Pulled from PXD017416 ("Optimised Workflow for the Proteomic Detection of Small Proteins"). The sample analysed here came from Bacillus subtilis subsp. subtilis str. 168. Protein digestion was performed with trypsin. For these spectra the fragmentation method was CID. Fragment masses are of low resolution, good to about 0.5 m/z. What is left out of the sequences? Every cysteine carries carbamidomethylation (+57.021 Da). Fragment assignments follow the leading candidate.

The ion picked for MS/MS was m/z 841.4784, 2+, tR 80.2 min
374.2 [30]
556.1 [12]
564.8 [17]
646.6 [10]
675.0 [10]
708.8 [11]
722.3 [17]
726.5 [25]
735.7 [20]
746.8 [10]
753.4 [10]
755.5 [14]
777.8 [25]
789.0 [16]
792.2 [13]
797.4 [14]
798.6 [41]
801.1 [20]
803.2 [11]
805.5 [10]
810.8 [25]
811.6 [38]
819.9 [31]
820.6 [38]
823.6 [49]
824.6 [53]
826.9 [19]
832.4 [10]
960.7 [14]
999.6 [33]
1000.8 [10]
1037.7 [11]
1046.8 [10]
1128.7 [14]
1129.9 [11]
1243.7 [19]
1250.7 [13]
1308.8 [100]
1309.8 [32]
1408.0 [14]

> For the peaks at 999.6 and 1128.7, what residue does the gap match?
Observed 129.1, residue mass 129.0, matched to glutamate (E).

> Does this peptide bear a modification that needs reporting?
No reportable modification.

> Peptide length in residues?
It has 16 residues.

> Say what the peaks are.
* 374.2 = y4
* 999.6 = y10
* 1128.7 = y11 +E
* 564.8 = y11++
* 1243.7 = y12 +D
* 735.7 = y14++ +IL
* 792.2 = y15++ +L
* 1037.7 = b9
* 1308.8 = b12 +GVD
* 1408.0 = b13 +V
* 556.1 = y11-H2O++
* 1129.9 = y11 13C
* 1309.8 = b12 13C

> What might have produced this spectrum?
VLILDEPTRGVDVGAK 0.99

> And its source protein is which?
Ribose import ATP-binding protein RbsA (rbsA, P36947), residues 414 to 429.

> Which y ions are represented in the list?
y4, y10, y11, y12, y14 and y15.

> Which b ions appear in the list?
b9, b12 and b13.